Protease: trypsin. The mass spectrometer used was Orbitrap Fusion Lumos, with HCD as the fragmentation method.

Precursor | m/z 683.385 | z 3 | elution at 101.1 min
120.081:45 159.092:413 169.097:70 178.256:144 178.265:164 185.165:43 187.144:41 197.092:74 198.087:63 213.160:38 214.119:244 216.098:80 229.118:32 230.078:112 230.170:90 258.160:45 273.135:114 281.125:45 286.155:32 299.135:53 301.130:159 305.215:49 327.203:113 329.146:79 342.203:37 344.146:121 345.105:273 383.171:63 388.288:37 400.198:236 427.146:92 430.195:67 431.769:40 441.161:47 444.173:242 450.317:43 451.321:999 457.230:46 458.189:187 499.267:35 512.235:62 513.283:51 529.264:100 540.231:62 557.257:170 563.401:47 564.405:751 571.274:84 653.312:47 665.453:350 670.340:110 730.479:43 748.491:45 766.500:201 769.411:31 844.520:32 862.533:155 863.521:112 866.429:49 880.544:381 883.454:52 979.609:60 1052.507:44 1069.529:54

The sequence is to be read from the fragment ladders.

For the precursor at m/z 683.385 in charge state 3+, the neutral mass is 2047.133 Da.

Start at 19.018 (water plus a proton) and follow the y series from the C-terminus:
y1 451.321: +432.303 = K(+304.21)
y2 564.405: +113.084 = L/I
y3 665.453: +101.048 = T
y4 766.500: +101.047 = T
y5 880.544: +114.044 = N
y6 979.609: +99.065 = V
MH+ - last y ion: 1068.53 = a stretch that the mass alone does not identify

The b-ion series, read from the N-terminus, with a start of 1.007 (one proton):
b2 214.119: +213.112 = a gap that could be G + R, or N + V
b3 329.146: +115.027 = D
b4 444.173: +115.027 = D
b5 557.257: +113.084 = L/I
b6 670.340: +113.083 = L/I
b7 769.411: +99.071 = V
b8 883.454: +114.043 = N
b9 1069.529: +186.075 = W

From these steps alone: [gap 213.112]DDLLVNWVNTTLK(+304.21). L stands for leucine or isoleucine, which have the same mass.

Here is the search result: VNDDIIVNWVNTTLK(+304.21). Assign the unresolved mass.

VN accounts for the 213.112 gap (calc. 213.111).
Calculated mass 2047.127 Da; observed 2047.133 Da.

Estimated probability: 0.99
Ion assignments: {"159.092": "imm(W)", "185.165": "internal IV-CO", "197.092": "b2-NH3", "198.087": "internal NT-H2O", "213.160": "internal IV", "214.119": "b2", "216.098": "internal NT", "229.118": "internal DI", "230.078": "internal ND", "258.160": "internal WV-CO", "273.135": "internal NW-CO", "286.155": "internal WV", "301.130": "internal NW", "305.215": "tag ion", "327.203": "internal IVN", "329.146": "b3", "342.203": "internal DII", "344.146": "internal DDI", "345.105": "internal NDD", "400.198": "internal VNW", "427.146": "b4-NH3", "431.769": "y5-H2O 2+", "444.173": "b4", "451.321": "y1", "457.230": "internal DDII", "458.189": "internal NDDI", "499.267": "internal VNWV", "513.283": "internal IVNW", "529.264": "a5", "540.231": "b5-NH3", "557.257": "b5", "564.405": "y2", "653.312": "b6-NH3", "665.453": "y3", "670.340": "b6", "748.491": "y4-H2O", "766.500": "y4", "769.411": "b7", "862.533": "y5-H2O", "863.521": "y5-NH3", "866.429": "b8-NH3", "880.544": "y5", "883.454": "b8", "979.609": "y6", "1052.507": "b9-NH3", "1069.529": "b9"}